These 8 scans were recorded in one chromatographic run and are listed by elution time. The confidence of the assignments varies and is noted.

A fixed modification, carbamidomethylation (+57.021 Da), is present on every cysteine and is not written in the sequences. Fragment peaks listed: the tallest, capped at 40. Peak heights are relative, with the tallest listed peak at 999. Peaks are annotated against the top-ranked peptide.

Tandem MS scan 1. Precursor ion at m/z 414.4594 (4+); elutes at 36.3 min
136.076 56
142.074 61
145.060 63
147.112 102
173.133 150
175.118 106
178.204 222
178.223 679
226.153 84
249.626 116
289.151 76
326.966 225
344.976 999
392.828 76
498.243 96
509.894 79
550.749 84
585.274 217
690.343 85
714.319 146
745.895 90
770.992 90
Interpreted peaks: 175.118 = y1, 498.243 = y4, 249.626 = y4++, 585.274 = y5, 714.319 = y6, 550.749 = y10++
Likeliest peptide: IAK(gg)QSGELESHADR [90%]

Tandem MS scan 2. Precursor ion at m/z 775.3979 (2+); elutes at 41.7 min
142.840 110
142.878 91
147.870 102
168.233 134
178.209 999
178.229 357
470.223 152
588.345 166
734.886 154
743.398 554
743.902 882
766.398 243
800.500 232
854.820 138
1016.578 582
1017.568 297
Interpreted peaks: 588.345 = y4, 800.500 = y6, 1016.578 = y8, 470.223 = b4-CH4SO, 743.398 = parent-CH4SO++, 766.398 = parent-H2O++, 743.902 = parent-CH4SO++ M+1
Likeliest peptide: (ac)-TM(ox)DKSELVQK(gg)AK [70%]; or (ac)-TM(ox)DKSELVQKAK(gg) [15%]

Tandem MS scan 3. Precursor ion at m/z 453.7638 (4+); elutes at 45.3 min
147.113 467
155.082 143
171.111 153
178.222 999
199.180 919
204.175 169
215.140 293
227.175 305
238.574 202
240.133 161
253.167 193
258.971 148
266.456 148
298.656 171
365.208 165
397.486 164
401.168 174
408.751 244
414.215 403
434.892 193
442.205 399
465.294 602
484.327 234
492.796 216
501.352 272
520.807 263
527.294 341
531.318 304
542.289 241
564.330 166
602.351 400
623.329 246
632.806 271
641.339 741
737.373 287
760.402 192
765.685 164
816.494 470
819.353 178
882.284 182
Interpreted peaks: 147.113 = y1, 816.494 = y6, 408.751 = y6++, 465.294 = y7++, 527.294 = b4, 641.339 = b5, 484.327 = y3-H2O, 520.807 = y8-H2O++, 253.167 = b2-NH3, 623.329 = b5-H2O
Likeliest peptide: LRQENIELGEKLK(gg)K [50%]; or LRQENIELGEK(gg)LKK [30%]; or LRQENIELGEKLKK(gg) [5%]

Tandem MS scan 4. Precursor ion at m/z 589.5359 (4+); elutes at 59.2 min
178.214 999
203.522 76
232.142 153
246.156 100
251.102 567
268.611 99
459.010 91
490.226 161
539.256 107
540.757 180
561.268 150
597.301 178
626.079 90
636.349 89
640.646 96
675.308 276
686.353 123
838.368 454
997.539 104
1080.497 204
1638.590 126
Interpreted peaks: 246.156 = y2, 490.226 = y4, 561.268 = y5, 675.308 = y6, 838.368 = y7, 1080.497 = y8, 540.757 = y8++, 597.301 = y9++, 251.102 = a2
Likeliest peptide: DYQDNKADVILK(gg)YNADEAR [90%]

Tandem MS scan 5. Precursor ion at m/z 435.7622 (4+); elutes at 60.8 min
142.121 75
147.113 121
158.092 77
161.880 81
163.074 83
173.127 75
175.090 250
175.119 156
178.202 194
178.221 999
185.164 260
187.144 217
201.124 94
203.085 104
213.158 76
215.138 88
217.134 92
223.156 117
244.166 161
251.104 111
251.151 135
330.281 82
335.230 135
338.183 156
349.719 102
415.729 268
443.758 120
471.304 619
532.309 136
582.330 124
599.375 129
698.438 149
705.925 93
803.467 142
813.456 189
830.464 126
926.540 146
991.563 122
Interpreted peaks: 175.119 = y1, 471.304 = y4, 698.438 = y6, 349.719 = y6++, 813.456 = y7, 926.540 = y8, 532.309 = y9++, 213.158 = b2, 158.092 = y1-NH3, 582.330 = y5-NH3, 185.164 = a2
Likeliest peptide: VLTLHIHLDVQPAKR [99%]

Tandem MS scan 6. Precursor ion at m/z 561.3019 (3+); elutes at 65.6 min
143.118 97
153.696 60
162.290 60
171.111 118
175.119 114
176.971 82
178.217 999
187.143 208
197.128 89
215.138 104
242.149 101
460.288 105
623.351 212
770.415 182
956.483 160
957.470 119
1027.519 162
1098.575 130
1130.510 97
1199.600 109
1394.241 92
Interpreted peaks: 460.288 = y3, 623.351 = y4, 770.415 = y5, 956.483 = y7, 1027.519 = y8, 1199.600 = y10, 171.111 = b2, 242.149 = b3, 143.118 = a2
Likeliest peptide: VAALQTAADAFYK(gg)AK [98%]

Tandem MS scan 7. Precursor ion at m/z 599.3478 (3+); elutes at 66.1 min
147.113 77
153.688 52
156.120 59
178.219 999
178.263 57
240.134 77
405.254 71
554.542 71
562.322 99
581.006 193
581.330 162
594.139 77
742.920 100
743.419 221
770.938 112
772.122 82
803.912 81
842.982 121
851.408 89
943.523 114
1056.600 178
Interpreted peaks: 147.113 = y1, 943.523 = y8, 1056.600 = y9, 770.938 = y15++
Likeliest peptide: GVVGGVTGIITK(gg)PVEGAK [50%]; or GVVGGVTGIITKPVEGAK(gg) [10%]

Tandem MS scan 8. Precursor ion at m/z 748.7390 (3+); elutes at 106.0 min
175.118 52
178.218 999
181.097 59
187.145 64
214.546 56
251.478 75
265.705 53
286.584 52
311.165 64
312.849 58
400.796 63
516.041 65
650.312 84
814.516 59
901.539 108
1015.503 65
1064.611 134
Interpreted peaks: 175.118 = y1, 814.516 = y7, 901.539 = y8, 1064.611 = y9
Likeliest peptide: YQYAELGK(gg)LYSVVSQLIR [60%]

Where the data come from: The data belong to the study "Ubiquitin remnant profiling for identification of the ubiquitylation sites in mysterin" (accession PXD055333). Sample from Homo sapiens. Experimental condition: strain: HEK293T; material: cells; genotype: mysterin RING finger mutant (H4014N) overexpression; extract: K-ε-GG ubiquitin remnant peptide enrichment. Cleavage enzyme: trypsin. MS instrument: Orbitrap Fusion Lumos | fragmentation: HCD.